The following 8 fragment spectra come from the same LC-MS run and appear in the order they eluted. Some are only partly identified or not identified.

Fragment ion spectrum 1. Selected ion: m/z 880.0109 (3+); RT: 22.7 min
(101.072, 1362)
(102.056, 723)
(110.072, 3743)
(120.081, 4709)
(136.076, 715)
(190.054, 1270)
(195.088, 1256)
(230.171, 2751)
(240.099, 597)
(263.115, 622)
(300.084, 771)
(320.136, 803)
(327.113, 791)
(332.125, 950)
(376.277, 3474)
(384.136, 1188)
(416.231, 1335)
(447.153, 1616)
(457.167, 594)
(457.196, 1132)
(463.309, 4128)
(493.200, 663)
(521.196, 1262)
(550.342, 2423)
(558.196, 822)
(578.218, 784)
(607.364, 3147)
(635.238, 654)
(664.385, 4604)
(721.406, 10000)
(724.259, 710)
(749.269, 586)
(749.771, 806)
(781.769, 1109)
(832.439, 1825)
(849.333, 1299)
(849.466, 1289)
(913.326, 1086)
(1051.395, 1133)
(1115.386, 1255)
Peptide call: [+229.1629]-DSFIDS[+79.9663]SSSSSNC[+57.0215]T[+79.9663]S[+79.9663]GSSK[+229.1629]
Probability correct: 15%
Other contenders: [+229.1629]-DS[+79.9663]FIDS[+79.9663]SSSSSNC[+57.0215]TS[+79.9663]GSSK[+229.1629] (5%); [+229.1629]-DS[+79.9663]FIDS[+79.9663]SSSSSNC[+57.0215]T[+79.9663]SGSSK[+229.1629] (5%); [+229.1629]-DSFIDSS[+79.9663]SSSSNC[+57.0215]T[+79.9663]S[+79.9663]GSSK[+229.1629] (5%); other (70%)
Peaks accounted for (first sequence): 120.081 is F immonium, 230.171 is whole tag, 376.277 is y_1+, 463.309 is y_2+, 550.342 is y_3+, 607.364 is y_4+

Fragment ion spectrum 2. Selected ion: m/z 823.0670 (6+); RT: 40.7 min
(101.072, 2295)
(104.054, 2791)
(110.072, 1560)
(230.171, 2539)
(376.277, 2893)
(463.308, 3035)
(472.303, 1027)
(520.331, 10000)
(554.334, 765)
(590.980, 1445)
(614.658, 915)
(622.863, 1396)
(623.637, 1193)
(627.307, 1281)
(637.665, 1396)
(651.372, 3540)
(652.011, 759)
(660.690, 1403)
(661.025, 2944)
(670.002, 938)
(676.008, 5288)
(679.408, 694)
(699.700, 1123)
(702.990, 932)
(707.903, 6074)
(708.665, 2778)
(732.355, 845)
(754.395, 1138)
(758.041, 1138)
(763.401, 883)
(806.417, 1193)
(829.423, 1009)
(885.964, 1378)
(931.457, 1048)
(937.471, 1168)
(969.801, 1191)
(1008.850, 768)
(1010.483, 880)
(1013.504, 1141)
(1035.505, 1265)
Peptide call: no peptide assigned

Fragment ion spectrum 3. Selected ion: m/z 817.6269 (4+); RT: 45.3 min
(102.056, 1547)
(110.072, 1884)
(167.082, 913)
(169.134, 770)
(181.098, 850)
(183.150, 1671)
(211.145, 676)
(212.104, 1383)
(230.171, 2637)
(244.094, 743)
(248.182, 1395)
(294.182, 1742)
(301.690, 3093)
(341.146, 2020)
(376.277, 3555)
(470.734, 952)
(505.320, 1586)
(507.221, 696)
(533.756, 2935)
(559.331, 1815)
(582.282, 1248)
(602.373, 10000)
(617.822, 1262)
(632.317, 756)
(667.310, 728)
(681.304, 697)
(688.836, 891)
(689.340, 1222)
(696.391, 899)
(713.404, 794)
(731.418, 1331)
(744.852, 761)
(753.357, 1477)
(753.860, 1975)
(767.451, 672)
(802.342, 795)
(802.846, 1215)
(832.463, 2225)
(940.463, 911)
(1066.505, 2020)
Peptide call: [+229.1629]-IT[+79.9663]N[+0.9840]HEDGSPVNEPNET[+79.9663]TPLTEPEK[+229.1629]
Probability correct: 90%
Other contenders: none found
Mods: a TMT 6/10/11-plex tag on the N-terminus, phosphorylation on T2, deamidation on N3, phosphorylation on T16 and a TMT 6/10/11-plex tag on K24
Monoisotopic mass: 3266.4675 Da
Error: +3.4 ppm
Matched intensity: 76%
Cleavages seen: 6 of 23
Peaks accounted for: 102.056 is E immonium, 110.072 is H immonium, 183.150 is int. PL-CO, 211.145 is int. PL, 212.104 is int. PN, 230.171 is whole tag, 244.094 is int. NE, 301.690 is y_3++, 341.146 is int. NEP, 376.277 is y_1+, 505.320 is y_2+, 533.756 is b_8-H3PO4++, 582.282 is b_9-H3PO4++, 602.373 is y_3+, 688.836 is b_11-H3PO4++, 689.340 is b_11-H3PO4++ 13C, 713.404 is y_4-H2O+, 731.418 is y_4+, 753.357 is b_12-H3PO4++, 753.860 is b_12-H3PO4++ 13C, 802.342 is b_12++, 802.846 is b_12++ 13C, 832.463 is y_5+, 1066.505 is b_8-H3PO4+

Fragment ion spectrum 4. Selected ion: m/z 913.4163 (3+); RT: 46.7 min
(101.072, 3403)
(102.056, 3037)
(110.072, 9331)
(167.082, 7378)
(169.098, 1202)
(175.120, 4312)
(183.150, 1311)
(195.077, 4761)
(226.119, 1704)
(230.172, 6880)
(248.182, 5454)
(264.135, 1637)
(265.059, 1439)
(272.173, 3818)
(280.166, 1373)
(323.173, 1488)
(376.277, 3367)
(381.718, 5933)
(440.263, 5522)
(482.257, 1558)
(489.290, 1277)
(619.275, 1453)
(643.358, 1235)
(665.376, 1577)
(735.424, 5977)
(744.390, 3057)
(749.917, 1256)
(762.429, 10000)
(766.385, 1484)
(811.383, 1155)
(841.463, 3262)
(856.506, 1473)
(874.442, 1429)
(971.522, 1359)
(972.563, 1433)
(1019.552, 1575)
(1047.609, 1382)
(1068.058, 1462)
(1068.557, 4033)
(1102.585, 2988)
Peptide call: [+229.1629]-HDYVEDSS[+79.9663]EGGLS[+79.9663]PLPPQPPAR as its M+1 isotope
Probability correct: 40%
Other contenders: [+229.1629]-HDYVEDS[+79.9663]SEGGLS[+79.9663]PLPPQPPAR as its M+1 isotope (40%); [+229.1629]-HDYVEDS[+79.9663]S[+79.9663]EGGLSPLPPQPPAR as its M+1 isotope (5%); other (15%)
Peaks accounted for (first sequence): 101.072 is Q immonium, 102.056 is E immonium, 110.072 is H immonium, 175.120 is y_1+, 230.172 is whole tag, 323.173 is int. PPQ, 381.718 is y_7++, 440.263 is y_4+, 482.257 is b_2+, 665.376 is y_6+, 744.390 is b_4+, 762.429 is y_7+, 972.563 is y_9+

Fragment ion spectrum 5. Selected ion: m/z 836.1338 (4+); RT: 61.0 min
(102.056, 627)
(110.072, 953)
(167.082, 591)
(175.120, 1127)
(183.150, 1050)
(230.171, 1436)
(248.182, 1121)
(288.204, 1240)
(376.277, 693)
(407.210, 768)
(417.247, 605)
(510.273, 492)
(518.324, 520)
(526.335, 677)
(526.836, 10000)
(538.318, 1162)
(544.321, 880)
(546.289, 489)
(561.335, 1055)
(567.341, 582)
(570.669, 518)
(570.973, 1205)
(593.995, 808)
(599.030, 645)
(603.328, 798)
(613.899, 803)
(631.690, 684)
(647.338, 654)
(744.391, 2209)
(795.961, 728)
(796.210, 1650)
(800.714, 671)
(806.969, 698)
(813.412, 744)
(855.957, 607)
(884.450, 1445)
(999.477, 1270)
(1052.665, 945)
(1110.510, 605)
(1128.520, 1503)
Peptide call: [+229.1629]-ERPK[+229.1629]T[+79.9663]PPS[+79.9663]NLS[+79.9663]PIEDAS[+79.9663]PTEELR
Probability correct: 95%
Other contenders: none found
Mods: a TMT 6/10/11-plex tag on the N-terminus, a TMT 6/10/11-plex tag on K4, phosphorylation on T5, phosphorylation on S8, phosphorylation on S11 and phosphorylation on S17
Monoisotopic mass: 3340.4837 Da
Error: +6.7 ppm
Matched intensity: 54%
Cleavages seen: 6 of 22
Peaks accounted for: 102.056 is E immonium, 175.120 is y_1+, 230.171 is whole tag, 288.204 is y_2+, 407.210 is y_7-H3PO4++, 417.247 is y_3+, 526.836 is b_5-H3PO4++, 546.289 is y_4+, 647.338 is y_5+, 744.391 is y_6+, 884.450 is y_8-H3PO4+, 999.477 is y_9-H3PO4+, 1052.665 is b_5-H3PO4+, 1128.520 is y_10-H3PO4+

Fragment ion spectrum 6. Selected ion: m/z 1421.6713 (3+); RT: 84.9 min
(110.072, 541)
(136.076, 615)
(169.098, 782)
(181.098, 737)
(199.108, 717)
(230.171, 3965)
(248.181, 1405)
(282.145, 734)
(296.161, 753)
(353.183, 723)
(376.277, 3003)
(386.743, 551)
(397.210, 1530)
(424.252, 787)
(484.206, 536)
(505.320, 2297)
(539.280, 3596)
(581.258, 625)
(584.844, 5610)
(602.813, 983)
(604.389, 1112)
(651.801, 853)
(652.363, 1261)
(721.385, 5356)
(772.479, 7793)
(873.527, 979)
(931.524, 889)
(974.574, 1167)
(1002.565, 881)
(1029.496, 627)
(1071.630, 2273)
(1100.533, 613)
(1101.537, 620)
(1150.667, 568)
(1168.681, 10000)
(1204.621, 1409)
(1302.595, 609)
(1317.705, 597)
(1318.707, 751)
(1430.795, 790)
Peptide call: [+229.1629]-GHDLS[+79.9663]PLASDILTNTS[+79.9663]GSMDEGDDYLPPTTPAVEK[+229.1629] as its M+1 isotope
Probability correct: 20%
Other contenders: [+229.1629]-GHDLS[+79.9663]PLASDILTNTSGS[+79.9663]MDEGDDYLPPTTPAVEK[+229.1629] as its M+1 isotope (20%); [+229.1629]-GHDLS[+79.9663]PLASDILTNTSGSMDEGDDY[+79.9663]LPPTTPAVEK[+229.1629] as its M+1 isotope (20%); [+229.1629]-GHDLS[+79.9663]PLASDILT[+79.9663]NTSGSMDEGDDYLPPTTPAVEK[+229.1629] as its M+1 isotope (15%); other (25%)
Peaks accounted for (first sequence): 110.072 is H immonium, 136.076 is Y immonium, 169.098 is int. PA, 181.098 is int. PT-H2O, 199.108 is int. PT, 230.171 is whole tag, 296.161 is int. PPT, 376.277 is y_1+, 386.743 is y_5++, 397.210 is int. PPTT, 424.252 is b_2+, 505.320 is y_2+, 539.280 is b_3+, 584.844 is y_9++, 602.813 is b_10-H3PO4++, 604.389 is y_3+, 651.801 is b_10++, 652.363 is b_4+, 721.385 is b_5-H3PO4+, 772.479 is y_5+, 873.527 is y_6+, 931.524 is b_7-H3PO4+, 974.574 is y_7+, 1002.565 is b_8-H3PO4+, 1029.496 is b_7+, 1071.630 is y_8+, 1100.533 is b_8+, 1101.537 is b_8+ 13C, 1150.667 is y_9-H2O+, 1168.681 is y_9+, 1204.621 is b_10-H3PO4+, 1302.595 is b_10+, 1317.705 is b_11-H3PO4+, 1318.707 is b_11-H3PO4+ 13C, 1430.795 is b_12-H3PO4+

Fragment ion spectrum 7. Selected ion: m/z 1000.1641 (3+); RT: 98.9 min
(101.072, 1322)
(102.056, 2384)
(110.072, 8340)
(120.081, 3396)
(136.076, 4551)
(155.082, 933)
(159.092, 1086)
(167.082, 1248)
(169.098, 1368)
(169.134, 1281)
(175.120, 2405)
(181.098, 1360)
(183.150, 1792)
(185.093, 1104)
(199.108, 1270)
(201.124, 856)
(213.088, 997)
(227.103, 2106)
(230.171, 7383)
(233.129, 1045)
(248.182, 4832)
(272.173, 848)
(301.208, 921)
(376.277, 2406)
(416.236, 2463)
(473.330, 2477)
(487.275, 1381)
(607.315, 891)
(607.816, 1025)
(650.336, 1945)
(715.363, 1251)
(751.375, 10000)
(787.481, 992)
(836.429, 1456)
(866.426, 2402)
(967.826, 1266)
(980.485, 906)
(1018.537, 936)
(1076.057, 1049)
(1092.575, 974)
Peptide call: [+229.1629]-ADAYFS[+79.9663]PIHSQLEHLLDPSSFTGR as its M+1 isotope
Probability correct: 80%
Other contenders: other (20%)
Peaks accounted for: 101.072 is Q immonium, 102.056 is E immonium, 110.072 is H immonium, 120.081 is F immonium, 136.076 is Y immonium, 167.082 is int. PS-H2O, 175.120 is y_1+, 185.093 is int. PS, 213.088 is int. DP, 230.171 is whole tag, 301.208 is b_1+, 416.236 is b_2+, 487.275 is b_3+, 607.315 is b_9-H3PO4++, 607.816 is b_9-H3PO4++ 13C, 650.336 is b_4+, 751.375 is y_7+, 866.426 is b_6-H3PO4+, 1092.575 is y_10+

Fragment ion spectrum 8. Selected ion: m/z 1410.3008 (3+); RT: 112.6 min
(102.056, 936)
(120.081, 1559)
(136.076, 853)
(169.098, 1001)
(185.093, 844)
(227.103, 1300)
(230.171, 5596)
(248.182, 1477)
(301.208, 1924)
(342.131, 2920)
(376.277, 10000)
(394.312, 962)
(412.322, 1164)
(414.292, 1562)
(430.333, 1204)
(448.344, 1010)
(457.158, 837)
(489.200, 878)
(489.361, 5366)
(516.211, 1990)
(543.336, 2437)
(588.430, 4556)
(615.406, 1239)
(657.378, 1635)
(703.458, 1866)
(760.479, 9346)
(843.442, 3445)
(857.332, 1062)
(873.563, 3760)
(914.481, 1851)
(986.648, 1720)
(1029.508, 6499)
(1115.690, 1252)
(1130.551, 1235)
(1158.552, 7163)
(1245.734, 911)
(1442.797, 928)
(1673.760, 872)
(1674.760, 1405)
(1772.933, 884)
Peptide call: [+229.1629]-ALENGEADEPS[+79.9663]FSDPEDFVDDVS[+79.9663]EEELLGDVLK[+229.1629] as its M+1 isotope
Probability correct: 50%
Other contenders: [+229.1629]-ALENGEADEPSFS[+79.9663]DPEDFVDDVS[+79.9663]EEELLGDVLK[+229.1629] as its M+1 isotope (45%)
Peaks accounted for (first sequence): 102.056 is E immonium, 120.081 is F immonium, 227.103 is int. EP, 230.171 is whole tag, 301.208 is b_1+, 342.131 is int. DEP, 376.277 is y_1+, 414.292 is b_2+, 457.158 is int. DPED, 489.200 is int. PEDF, 489.361 is y_2+, 543.336 is b_3+, 588.430 is y_3+, 657.378 is b_4+, 703.458 is y_4+, 760.479 is y_5+, 843.442 is b_6+, 873.563 is y_6+, 914.481 is b_7+, 986.648 is y_7+, 1029.508 is b_8+, 1115.690 is y_8+, 1130.551 is a_9+, 1158.552 is b_9+, 1442.797 is y_11-H3PO4+, 1673.760 is b_14-H3PO4+, 1674.760 is b_14-H3PO4+ 13C

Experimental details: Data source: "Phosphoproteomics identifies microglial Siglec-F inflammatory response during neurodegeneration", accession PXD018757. Material from Mus musculus was analysed. Conditions of this sample: method: TMT labelled, phosphopeptide enrichment, LC-MS/MS. Proteolytic enzyme: trypsin. Fragmented by HCD.